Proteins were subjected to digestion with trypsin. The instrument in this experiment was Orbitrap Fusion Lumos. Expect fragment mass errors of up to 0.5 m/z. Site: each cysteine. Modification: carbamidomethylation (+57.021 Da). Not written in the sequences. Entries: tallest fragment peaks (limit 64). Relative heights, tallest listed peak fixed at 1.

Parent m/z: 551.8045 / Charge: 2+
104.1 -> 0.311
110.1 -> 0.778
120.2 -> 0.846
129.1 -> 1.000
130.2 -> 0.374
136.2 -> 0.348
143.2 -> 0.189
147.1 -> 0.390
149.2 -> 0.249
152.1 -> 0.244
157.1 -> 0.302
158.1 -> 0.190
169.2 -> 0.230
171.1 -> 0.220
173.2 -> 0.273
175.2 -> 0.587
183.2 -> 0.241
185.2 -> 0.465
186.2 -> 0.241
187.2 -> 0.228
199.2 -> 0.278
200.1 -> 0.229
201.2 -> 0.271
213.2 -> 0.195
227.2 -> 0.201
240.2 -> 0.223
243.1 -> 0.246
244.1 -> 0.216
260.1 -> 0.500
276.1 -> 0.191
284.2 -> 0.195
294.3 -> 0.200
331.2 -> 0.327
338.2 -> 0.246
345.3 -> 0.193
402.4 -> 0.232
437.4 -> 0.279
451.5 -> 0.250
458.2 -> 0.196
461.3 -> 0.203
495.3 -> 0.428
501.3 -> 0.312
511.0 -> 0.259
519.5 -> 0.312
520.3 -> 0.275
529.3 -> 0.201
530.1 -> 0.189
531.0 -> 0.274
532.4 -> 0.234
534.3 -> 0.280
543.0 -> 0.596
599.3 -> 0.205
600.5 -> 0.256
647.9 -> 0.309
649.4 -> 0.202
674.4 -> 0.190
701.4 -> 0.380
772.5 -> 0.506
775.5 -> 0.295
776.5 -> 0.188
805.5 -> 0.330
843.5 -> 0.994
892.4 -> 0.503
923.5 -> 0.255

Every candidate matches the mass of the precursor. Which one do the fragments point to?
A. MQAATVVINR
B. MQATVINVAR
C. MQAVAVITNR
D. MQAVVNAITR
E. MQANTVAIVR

A = MQAATVVINR. b and y ions with a match: 9 for A, 7 for B, 7 for C, 7 for D and 6 for E.

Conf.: confident
Fragment assignments: 157.1 = y1-H2O, 175.2 = y1, 243.1 = b2-NH3, 260.1 = b2, 331.2 = b3, 402.4 = y3 or b4, 501.3 = y4, 543.0 = prec-H2O 2+, 600.5 = y5, 701.4 = y6 or b7, 772.5 = y7, 843.5 = y8